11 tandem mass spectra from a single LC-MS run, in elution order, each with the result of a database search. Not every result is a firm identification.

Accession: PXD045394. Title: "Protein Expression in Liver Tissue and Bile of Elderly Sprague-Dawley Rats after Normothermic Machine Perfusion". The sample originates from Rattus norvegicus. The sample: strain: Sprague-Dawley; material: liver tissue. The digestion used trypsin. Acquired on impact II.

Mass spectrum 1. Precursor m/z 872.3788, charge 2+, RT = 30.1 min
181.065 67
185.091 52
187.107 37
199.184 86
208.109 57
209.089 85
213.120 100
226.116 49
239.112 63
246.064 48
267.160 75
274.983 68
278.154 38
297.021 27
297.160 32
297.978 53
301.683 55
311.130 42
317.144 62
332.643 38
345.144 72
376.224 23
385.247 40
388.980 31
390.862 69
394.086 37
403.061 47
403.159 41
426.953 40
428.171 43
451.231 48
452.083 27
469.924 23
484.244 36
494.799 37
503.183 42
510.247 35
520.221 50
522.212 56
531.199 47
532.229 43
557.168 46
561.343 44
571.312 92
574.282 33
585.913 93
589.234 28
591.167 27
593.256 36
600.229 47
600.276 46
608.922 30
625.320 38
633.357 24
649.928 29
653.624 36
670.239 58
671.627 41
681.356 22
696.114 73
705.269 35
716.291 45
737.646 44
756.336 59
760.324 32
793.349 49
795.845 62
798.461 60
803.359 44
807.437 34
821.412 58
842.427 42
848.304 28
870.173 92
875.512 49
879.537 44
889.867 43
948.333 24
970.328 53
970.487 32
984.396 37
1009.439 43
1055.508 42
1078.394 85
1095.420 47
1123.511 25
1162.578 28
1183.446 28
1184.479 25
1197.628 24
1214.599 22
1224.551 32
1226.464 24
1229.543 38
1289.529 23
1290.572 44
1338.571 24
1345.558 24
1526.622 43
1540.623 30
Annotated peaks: 520.221 = y4, 793.349 = y7, 1009.439 = y9, 187.107 = b2, 1224.551 = b12, 1540.623 = y14-NH3
Top candidate: VSMTTNTTDSVSDEEK
Reliability: fairly confident, 90%

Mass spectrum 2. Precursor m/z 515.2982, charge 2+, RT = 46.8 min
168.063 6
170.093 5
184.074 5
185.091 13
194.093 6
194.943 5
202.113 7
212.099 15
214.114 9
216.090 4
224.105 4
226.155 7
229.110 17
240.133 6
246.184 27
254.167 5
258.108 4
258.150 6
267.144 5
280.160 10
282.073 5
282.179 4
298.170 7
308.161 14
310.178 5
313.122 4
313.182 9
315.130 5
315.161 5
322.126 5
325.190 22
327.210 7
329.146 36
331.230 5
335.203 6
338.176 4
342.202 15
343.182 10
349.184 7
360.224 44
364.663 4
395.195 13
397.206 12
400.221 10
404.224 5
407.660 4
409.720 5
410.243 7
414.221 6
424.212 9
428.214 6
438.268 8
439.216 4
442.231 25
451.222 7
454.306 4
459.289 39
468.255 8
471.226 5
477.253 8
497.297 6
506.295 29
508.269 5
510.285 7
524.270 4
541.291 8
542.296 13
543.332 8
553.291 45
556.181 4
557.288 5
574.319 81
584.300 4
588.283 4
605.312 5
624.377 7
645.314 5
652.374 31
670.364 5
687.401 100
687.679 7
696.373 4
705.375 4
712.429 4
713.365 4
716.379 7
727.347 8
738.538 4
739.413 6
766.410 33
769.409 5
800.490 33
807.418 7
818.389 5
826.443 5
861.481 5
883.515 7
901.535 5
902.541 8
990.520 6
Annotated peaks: 246.184 = y2, 360.224 = y3, 459.289 = y4, 574.319 = y5, 687.401 = y6, 800.490 = y7, 901.535 = y8, 670.364 = b6, 557.288 = y5-NH3, 335.203 = y6-H2O^2, 883.515 = y8-H2O, 212.099 = b2-H2O, 325.190 = b3-H2O, 438.268 = b4-H2O, 553.291 = b5-H2O, 652.374 = b6-H2O, 766.410 = b7-H2O, 506.295 = prec-H2O^2, 329.146 = int. DVN, 342.202 = int. ILD, 428.214 = int. DVNV, 442.231 = int. LDVN
Top candidate: QTILDVNVK
Reliability: confident, 99%

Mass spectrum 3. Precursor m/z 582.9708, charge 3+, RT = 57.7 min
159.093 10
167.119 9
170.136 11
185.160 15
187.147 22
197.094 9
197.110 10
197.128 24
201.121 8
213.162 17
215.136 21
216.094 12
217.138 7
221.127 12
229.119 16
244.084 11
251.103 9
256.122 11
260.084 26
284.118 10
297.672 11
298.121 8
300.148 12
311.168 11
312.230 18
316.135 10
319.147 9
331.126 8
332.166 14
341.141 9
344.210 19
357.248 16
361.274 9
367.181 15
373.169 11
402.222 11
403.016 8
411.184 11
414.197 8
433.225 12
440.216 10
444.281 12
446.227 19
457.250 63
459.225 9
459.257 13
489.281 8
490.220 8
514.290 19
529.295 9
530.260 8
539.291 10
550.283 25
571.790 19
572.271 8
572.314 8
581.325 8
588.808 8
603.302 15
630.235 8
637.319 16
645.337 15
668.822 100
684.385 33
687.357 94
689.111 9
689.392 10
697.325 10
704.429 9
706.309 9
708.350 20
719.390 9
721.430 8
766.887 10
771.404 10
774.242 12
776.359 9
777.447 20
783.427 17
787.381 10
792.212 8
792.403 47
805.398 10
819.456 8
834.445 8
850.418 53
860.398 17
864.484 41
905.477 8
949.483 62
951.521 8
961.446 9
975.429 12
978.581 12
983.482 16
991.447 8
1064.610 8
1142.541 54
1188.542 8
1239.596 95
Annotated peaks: 550.283 = y4, 637.319 = y5, 708.350 = y6, 1142.541 = y10, 1239.596 = y11, 668.822 = y12^2, 766.887 = y14^2, 215.136 = b2, 414.197 = y7-H2O^2, 197.128 = b2-H2O, 187.147 = a2
Top candidate: TLPVPPPEAHASMMLR
Reliability: fairly confident, 90%

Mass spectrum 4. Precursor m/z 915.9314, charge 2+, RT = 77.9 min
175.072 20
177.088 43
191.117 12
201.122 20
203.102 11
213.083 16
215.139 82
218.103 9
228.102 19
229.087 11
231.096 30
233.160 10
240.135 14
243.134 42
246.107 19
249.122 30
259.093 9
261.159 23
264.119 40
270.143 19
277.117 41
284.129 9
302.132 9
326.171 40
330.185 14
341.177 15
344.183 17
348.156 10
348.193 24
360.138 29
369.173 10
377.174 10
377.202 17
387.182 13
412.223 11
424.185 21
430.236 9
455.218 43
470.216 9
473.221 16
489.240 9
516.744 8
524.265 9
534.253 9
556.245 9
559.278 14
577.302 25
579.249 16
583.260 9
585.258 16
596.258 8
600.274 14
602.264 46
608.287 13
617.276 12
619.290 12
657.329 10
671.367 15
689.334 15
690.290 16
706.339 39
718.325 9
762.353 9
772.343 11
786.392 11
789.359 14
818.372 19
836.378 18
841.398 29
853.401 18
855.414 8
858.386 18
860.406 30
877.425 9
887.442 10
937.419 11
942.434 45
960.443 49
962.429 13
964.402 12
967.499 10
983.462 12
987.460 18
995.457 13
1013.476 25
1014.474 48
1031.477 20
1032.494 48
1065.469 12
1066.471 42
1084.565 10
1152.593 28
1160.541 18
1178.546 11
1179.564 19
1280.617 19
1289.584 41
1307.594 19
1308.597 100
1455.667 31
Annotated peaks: 177.088 = y2, 264.119 = y3, 377.202 = y4, 524.265 = y5, 243.134 = b2, 344.183 = b3, 473.221 = b4, 602.264 = b5, 960.443 = b8, 1031.477 = b9, 1178.546 = b10, 1307.594 = b11, 246.107 = y3-H2O, 853.401 = y8-H2O, 326.171 = b3-H2O, 455.218 = b4-H2O, 841.398 = b7-H2O, 942.434 = b8-H2O, 1013.476 = b9-H2O, 1014.474 = b9-NH3, 1160.541 = b10-H2O, 1289.584 = b11-H2O, 215.139 = a2, 302.132 = int. ETA, 348.156 = int. AFE, 360.138 = int. TEE, 424.185 = int. FEF
Top candidate: ELTEEKETAFEFLSSA
Reliability: confident, 99%

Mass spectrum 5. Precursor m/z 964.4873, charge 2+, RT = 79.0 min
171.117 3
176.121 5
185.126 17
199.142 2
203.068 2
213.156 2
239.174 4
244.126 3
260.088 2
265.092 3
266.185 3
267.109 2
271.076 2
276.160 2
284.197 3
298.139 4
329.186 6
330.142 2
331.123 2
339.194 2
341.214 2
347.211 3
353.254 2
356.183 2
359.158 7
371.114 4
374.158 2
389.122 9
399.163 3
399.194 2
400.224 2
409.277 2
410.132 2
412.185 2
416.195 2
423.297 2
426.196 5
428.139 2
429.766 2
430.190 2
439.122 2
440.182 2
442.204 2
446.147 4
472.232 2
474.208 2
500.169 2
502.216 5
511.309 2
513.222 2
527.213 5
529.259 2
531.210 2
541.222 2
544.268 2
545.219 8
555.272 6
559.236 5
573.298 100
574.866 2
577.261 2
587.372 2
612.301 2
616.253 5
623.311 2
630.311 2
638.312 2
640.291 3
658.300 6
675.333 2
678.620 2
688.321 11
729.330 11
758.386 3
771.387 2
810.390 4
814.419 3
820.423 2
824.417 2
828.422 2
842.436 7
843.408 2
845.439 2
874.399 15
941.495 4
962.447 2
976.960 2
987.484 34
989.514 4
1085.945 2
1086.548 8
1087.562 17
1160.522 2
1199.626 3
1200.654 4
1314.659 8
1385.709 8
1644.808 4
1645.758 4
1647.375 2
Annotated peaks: 276.160 = y2, 573.298 = y5, 688.321 = y6, 874.399 = y7, 987.484 = y8, 1086.548 = y9, 1199.626 = y10, 1314.659 = y11, 1385.709 = y12, 1644.808 = y15, 185.126 = b2, 284.197 = b3, 341.214 = b4, 729.330 = b8, 842.436 = b9, 941.495 = b10, 329.186 = y3-H2O, 266.185 = b3-H2O, 824.417 = b9-H2O, 213.156 = int. IV, 244.126 = int. VGS, 260.088 = int. GSD, 298.139 = int. PEA, 331.123 = int. GSDA, 399.163 = int. WDP
Top candidate: IAVGSDADIVIWDPEATR
Reliability: confident, 99%

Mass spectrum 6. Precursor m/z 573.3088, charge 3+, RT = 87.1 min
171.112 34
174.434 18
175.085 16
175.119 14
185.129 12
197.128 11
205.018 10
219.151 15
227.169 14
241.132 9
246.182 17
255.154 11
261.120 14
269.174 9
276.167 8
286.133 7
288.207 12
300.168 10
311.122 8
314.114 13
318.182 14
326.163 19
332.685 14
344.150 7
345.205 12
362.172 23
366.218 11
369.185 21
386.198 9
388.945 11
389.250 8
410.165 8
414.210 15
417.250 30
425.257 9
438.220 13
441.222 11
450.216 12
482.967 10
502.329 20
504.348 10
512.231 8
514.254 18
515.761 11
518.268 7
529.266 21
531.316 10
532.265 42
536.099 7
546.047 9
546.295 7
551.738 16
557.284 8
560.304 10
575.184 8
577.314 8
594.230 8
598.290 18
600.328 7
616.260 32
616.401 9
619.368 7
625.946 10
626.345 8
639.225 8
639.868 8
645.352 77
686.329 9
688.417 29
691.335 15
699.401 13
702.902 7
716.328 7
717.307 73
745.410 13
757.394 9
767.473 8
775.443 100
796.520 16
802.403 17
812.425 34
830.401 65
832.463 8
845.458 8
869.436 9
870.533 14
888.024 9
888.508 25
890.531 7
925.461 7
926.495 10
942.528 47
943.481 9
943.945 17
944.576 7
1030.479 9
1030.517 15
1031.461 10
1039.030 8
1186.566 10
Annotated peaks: 175.119 = y1, 276.167 = y2, 389.250 = y3, 502.329 = y4, 688.417 = y5, 775.443 = y6, 414.210 = b3, 616.260 = b5, 717.307 = b6, 830.401 = b7, 943.481 = b8, 1030.517 = b9, 515.761 = b9^2, 870.533 = y7-H2O, 925.461 = b8-H2O, 802.403 = a7
Top candidate: RQESDTLLSWILTR
Reliability: confident, 99%

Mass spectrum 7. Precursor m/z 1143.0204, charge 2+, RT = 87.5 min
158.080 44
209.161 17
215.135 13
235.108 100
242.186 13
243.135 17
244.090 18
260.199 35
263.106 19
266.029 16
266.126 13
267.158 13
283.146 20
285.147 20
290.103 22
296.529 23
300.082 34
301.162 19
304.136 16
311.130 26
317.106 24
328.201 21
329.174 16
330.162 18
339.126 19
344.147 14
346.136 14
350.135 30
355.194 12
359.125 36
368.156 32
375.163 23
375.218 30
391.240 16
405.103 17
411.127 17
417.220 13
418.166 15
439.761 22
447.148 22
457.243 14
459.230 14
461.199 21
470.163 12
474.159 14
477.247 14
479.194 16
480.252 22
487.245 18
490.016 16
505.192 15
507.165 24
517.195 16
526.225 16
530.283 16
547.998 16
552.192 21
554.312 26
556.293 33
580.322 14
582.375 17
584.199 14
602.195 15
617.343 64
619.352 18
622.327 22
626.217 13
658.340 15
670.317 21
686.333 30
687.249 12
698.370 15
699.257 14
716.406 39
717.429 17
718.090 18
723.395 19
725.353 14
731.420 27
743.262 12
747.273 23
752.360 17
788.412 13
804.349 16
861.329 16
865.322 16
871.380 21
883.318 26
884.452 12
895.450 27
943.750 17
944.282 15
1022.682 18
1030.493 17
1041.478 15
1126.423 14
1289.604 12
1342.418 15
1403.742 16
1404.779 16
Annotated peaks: 260.199 = y2, 375.218 = y3, 617.343 = y5, 716.406 = y6, 1403.742 = y12, 263.106 = b2, 350.135 = b3, 552.192 = b5, 242.186 = y2-H2O, 447.148 = b4-H2O, 235.108 = a2
Top candidate: DFSDSSQDPDFTQVVELDLK
Reliability: fairly confident, 90%

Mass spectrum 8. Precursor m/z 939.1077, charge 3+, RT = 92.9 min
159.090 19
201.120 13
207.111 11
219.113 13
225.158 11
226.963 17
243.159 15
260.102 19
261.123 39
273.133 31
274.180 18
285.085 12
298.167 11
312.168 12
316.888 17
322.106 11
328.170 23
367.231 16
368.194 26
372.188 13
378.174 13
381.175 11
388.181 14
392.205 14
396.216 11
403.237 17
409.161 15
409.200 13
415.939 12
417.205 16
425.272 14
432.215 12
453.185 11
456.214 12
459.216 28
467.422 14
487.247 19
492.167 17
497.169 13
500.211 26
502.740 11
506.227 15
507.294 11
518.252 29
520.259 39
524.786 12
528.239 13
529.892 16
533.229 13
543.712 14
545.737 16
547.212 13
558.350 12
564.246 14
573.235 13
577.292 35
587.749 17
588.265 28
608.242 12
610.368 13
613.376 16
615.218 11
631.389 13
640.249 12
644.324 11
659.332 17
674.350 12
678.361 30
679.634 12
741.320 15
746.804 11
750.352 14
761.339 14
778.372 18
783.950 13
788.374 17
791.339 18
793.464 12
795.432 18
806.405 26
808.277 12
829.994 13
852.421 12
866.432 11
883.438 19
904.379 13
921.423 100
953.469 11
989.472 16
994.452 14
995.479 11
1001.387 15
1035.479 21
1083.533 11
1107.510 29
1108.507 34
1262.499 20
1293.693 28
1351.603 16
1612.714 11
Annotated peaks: 403.237 = y3, 577.292 = y5, 806.405 = y7, 921.423 = y8, 1107.510 = y9, 417.205 = b4, 588.265 = b6, 788.374 = b8, 545.737 = y9-NH3^2, 883.438 = b9-H2O, 159.090 = W immonium, 1108.507 = y9 isotope
Top candidate: TDVTNGVTLSSNFQMLWDQTSSEVR
Reliability: fairly confident, 90%

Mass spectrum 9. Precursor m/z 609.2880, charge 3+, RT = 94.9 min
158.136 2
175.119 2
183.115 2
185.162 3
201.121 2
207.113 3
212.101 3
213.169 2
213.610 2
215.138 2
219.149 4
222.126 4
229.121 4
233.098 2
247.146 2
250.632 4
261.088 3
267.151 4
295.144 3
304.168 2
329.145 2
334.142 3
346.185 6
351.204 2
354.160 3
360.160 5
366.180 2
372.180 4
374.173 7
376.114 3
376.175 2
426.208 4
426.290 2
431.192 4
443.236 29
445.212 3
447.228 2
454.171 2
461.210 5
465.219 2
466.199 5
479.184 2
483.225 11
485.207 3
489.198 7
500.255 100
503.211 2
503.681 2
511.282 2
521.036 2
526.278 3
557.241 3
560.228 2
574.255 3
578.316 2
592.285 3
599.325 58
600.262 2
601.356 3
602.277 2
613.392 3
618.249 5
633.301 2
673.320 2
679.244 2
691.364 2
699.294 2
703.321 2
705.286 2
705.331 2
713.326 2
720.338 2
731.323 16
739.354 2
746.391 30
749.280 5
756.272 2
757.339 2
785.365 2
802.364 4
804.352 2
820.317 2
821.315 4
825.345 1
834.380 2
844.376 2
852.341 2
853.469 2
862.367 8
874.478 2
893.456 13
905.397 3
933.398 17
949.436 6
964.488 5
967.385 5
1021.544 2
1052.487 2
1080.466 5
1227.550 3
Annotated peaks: 175.119 = y1, 346.185 = y3, 443.236 = y4, 222.126 = y4^2, 500.255 = y5, 250.632 = y5^2, 599.325 = y6, 746.391 = y7, 893.456 = y8, 447.228 = y8^2, 964.488 = y9, 229.121 = b2, 360.160 = b3, 489.198 = b4, 602.277 = b5, 731.323 = b6, 862.367 = b7, 933.398 = b8, 1080.466 = b9, 1227.550 = b10, 426.208 = y4-NH3, 213.610 = y4-NH3^2, 483.225 = y5-NH3, 713.326 = b6-H2O, 201.121 = a2, 212.101 = int. GPG, 261.088 = int. ME, 295.144 = int. FF, 366.180 = int. AFF, 374.173 = int. MEL, 376.114 = int. DME, 445.212 = int. LEMA
Top candidate: LDMELEMAFFVGPGNR
Reliability: confident, 99%

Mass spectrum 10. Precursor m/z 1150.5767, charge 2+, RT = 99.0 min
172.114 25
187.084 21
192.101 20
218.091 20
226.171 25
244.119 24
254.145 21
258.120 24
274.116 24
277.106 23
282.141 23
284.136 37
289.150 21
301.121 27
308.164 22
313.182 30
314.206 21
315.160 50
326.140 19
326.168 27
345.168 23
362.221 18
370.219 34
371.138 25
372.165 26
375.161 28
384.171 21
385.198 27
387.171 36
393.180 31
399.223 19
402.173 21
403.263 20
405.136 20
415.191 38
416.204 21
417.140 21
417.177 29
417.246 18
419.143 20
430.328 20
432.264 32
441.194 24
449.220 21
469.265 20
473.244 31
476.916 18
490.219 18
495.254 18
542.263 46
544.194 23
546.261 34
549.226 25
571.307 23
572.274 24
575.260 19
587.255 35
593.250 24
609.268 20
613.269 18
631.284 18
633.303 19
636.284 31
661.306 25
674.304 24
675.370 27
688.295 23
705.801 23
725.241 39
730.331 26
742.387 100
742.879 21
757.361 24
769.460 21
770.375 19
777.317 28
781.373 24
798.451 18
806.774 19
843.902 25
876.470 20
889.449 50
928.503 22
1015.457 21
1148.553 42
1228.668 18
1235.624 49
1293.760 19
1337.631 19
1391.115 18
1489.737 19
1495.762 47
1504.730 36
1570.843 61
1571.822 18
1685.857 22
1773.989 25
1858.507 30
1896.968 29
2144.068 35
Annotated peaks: 742.387 = y6, 889.449 = y7, 1570.843 = y13, 1685.857 = y14, 730.331 = b6, 387.171 = b3-H2O
Top candidate: EFQPLDPTQELIFPPELMR
Reliability: tentative, 60%

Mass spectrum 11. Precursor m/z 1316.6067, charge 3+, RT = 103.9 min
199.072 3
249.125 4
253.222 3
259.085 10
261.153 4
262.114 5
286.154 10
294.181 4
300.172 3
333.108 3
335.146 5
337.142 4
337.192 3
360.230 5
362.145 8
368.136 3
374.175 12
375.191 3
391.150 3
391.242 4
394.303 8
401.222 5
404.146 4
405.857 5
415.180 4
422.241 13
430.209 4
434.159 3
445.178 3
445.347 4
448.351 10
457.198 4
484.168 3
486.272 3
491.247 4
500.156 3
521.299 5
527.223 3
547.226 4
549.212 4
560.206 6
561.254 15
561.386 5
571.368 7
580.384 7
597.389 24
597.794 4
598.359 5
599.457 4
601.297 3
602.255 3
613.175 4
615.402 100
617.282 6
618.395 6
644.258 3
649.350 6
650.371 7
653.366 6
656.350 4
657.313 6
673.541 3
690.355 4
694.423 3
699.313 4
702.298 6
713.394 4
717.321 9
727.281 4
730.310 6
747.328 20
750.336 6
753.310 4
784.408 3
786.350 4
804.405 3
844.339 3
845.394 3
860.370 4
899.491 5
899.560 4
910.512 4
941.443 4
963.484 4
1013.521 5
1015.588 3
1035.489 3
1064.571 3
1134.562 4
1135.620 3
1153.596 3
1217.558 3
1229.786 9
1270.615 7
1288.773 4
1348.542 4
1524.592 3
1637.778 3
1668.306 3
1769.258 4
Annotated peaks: 294.181 = y2, 422.241 = y3, 521.299 = y4, 261.153 = y4^2, 1637.778 = y14, 430.209 = b4, 561.254 = b5, 747.328 = b6, 941.443 = b8, 1217.558 = b10, 730.310 = b6-NH3
Top candidate: VAQMMWPPEFSDLLLEEYMGDSEDPQFLQVQFK
Reliability: fairly confident, 90%